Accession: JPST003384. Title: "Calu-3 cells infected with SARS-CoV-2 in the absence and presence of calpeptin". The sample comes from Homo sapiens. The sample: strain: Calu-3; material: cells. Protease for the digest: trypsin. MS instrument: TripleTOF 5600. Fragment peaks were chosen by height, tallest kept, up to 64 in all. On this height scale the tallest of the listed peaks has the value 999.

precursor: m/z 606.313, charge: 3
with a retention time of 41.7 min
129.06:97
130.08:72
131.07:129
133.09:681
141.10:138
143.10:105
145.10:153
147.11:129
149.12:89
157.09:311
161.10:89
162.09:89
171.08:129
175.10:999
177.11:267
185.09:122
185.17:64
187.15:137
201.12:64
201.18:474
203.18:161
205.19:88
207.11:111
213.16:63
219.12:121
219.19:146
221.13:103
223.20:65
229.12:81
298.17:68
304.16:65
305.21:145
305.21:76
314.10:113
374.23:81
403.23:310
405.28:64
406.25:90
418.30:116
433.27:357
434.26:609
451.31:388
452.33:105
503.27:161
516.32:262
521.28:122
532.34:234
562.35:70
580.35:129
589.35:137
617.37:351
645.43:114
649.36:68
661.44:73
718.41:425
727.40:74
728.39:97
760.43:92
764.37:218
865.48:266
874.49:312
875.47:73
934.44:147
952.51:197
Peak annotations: y2 +ER = 304.16, y3 +V = 403.23, y4 +L = 516.32, y5 +T = 617.37, y6 +T = 718.41, y7 +F = 865.48, y8 +S = 952.51, b1 +(itraq8)-E = 434.26, b2 +S = 521.28, b3 +Q = 649.36, b4 +D = 764.37, b2-H2O = 503.27, b6-H2O = 934.44
Candidates, best first:
- (itraq8)-ESQDTSFTTLVER (99%)
Modified residues: an iTRAQ 8-plex tag on the N-terminus
Share of listed intensity explained: 28%
Bond coverage: 11 of 12
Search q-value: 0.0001
Taxon: Homo sapiens
Measured neutral mass: 1815.917 Da